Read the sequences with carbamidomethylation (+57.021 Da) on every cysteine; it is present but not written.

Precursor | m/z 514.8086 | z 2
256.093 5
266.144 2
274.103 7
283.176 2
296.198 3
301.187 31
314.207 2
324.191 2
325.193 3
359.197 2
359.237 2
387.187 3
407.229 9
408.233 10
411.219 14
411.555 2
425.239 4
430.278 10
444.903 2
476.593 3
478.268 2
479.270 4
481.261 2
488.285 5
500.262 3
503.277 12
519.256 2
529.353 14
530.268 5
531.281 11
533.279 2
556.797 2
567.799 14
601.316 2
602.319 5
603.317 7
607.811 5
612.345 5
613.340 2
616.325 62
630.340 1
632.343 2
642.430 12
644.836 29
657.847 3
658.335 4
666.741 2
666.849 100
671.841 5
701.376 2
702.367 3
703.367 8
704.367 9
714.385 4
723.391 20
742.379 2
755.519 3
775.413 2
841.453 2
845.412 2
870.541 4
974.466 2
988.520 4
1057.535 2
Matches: {"ASDLLVGVVR": "high, 90%"}
Modifications: none
Elemental formula: C45H81N13O14
Theoretical neutral mass: 1027.6026 Da
Precursor mass error: +0.1 ppm
Cleavages seen: 5 of 9
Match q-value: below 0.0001
Protein match: General secretion pathway protein L (MXAN_2504, Q1D9F0)
Precursor neutral mass: 1027.603 Da
Order taken from the database: A1-S2, G7-R10
What each peak is:
529.353 → y5
642.430 → y6
430.278 → y4
274.103 → b3
256.093 → b3-H2O
870.541 → y8
755.519 → y7
387.187 → b4
Probable co-eluting peptide: KFDAGIAEIISHYPPDRK (4+), giving b5 519.256, y5 612.345, b6 632.343, y6 775.413

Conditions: Sample: Myxococcus xanthus DK 1622. Sample details: strain: DK1622 background; material: cells. The protein sample was treated with trypsin for digestion. The spectra come from Orbitrap Exploris 480, and fragmentation was by HCD.